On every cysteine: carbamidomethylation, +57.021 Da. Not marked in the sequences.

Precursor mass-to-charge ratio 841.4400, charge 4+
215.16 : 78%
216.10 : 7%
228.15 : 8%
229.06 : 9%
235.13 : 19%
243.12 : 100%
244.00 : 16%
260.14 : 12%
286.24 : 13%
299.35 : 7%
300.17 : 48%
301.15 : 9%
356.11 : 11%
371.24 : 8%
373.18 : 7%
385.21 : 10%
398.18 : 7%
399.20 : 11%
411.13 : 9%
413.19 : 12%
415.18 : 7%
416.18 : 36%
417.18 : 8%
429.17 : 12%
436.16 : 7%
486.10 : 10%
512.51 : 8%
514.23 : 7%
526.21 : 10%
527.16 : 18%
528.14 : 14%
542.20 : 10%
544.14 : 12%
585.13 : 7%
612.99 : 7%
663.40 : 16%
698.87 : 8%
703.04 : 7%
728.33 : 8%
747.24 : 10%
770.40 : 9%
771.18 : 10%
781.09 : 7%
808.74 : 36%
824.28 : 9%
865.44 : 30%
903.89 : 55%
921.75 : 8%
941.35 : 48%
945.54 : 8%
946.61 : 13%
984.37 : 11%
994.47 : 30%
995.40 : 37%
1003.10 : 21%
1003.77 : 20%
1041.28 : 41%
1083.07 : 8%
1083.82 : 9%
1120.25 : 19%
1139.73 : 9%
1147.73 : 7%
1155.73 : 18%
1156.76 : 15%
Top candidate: IELGEIDAVLANHPHIEQAAVVVREDQPGDK 0.99
Modified residues: none | Calculated monoisotopic mass: 3361.7266 Da | Bonds covered: 12 of 30 | Taxon: Bacillus subtilis
Annotation: 215.16 = a_2, 243.12 = b_2, 356.11 = b_3, 385.21 = a_4, 398.18 = y_4-H2O, 399.20 = y_4-NH3, 413.19 = b_4, 416.18 = y_4, 417.18 = y_4 iso1, 514.23 = a_5, 526.21 = y_5-H2O, 527.16 = y_5-NH3 or b_10^2+, 542.20 = b_5, 544.14 = y_5, 747.24 = y_20^3+, 770.40 = b_7, 808.74 = y_22^3+, 865.44 = y_24^3+, 903.89 = y_25^3+, 941.35 = y_26^3+, 984.37 = y_27^3+, 994.47 = y_18^2+, 1041.28 = y_29^3+, 1120.25 = y_20^2+, 1155.73 = y_21^2+

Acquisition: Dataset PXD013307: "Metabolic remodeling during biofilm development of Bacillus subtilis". Source organism: Bacillus subtilis subsp. subtilis NCIB 3610 = ATCC 6051 = DSM 10. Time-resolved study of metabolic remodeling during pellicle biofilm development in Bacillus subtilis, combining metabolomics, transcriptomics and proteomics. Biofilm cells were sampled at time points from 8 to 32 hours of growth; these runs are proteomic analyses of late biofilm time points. Conditions of this sample: strain: NCIB 3610; material: pellicle biofilm cells; time: 28 h. The digesting enzyme was trypsin. Fragmentation by HCD. Expect fragment mass errors of up to 0.5 m/z.